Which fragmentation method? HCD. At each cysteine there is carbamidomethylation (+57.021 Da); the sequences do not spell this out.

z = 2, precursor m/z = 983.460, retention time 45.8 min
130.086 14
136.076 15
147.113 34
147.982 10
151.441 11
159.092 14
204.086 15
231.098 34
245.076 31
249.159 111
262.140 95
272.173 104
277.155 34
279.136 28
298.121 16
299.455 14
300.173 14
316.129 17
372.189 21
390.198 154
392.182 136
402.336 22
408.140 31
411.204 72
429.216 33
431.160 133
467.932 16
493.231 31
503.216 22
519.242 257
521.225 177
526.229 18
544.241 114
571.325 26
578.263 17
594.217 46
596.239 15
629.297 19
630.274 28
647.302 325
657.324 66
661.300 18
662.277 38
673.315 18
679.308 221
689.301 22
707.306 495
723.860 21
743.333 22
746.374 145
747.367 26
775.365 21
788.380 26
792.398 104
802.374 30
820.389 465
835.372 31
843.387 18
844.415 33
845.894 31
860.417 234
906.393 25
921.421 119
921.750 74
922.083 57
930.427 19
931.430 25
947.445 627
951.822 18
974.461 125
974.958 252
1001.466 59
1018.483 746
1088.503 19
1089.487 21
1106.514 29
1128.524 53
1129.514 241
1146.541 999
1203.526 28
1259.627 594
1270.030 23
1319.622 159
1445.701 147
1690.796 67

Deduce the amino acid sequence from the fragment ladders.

For precursor m/z 983.460 and charge 2+: neutral mass 1964.905 Da.

y ladder, starting at 19.018 for water plus a proton, read from the C-terminus:
y1 147.113: +128.095 = K
y2 262.140: +115.027 = D
y3 390.198: +128.058 = Q
y4 519.242: +129.044 = E
y5 647.302: +128.060 = Q
y6 746.374: +99.072 = V
y7 860.417: +114.043 = N
y8 947.445: +87.028 = S
y9 1018.483: +71.038 = A
y10 1146.541: +128.058 = Q
y11 1259.627: +113.086 = L/I
y12 1445.701: +186.074 = W
Remainder from the last y ion to MH+: 520.21 = residues left unassigned

b series (read from the N-terminus; start 1.007, a proton):
b2 277.155: +276.148 = a gap that could be L/I + Y
b3 392.182: +115.027 = D
b4 521.225: +129.043 = E
b5 707.306: +186.081 = W
b6 820.389: +113.083 = L/I
b? 1106.514: +286.125 = residues left unassigned
b? 1319.622: +213.108 = a gap that could be G + R, or N + V

What the steps support is [gap 276.148]DEWLQASNVQEQDK; they leave the rest open. Any L could be I.

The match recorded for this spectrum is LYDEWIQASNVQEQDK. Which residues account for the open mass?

276.148: LY, 276.147 by calculation
Peptide mass: 1964.912 Da (calculated).

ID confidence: 90%
Interpreted peaks: 147.113 is y1, 262.140 is y2, 390.198 is y3, 519.242 is y4, 647.302 is y5, 746.374 is y6, 860.417 is y7, 947.445 is y8, 1018.483 is y9, 1146.541 is y10, 1259.627 is y11, 1445.701 is y12, 277.155 is b2, 392.182 is b3, 521.225 is b4, 707.306 is b5, 820.389 is b6, 1106.514 is b9, 1319.622 is b11, 130.086 is y1-NH3, 372.189 is y3-H2O, 630.274 is y5-NH3, 843.387 is y7-NH3, 1128.524 is y10-H2O, 1129.514 is y10-NH3, 503.216 is b4-H2O, 689.301 is b5-H2O, 802.374 is b6-H2O, 1001.466 is b8-H2O, 1088.503 is b9-H2O, 1089.487 is b9-NH3, 1203.526 is b10-NH3, 249.159 is a2, 493.231 is a4, 679.308 is a5, 792.398 is a6, 974.461 is precursor-H2O^2+, 974.958 is precursor-NH3^2+, 245.076 is internal DE, 298.121 is internal EW-H2O, 300.173 is internal WI, 316.129 is internal EW, 408.140 is internal YDE, 411.204 is internal EWI-H2O, 429.216 is internal EWI, 431.160 is internal DEW, 544.241 is internal DEWI, 594.217 is internal YDEW, 136.076 is immonium Y, 159.092 is immonium W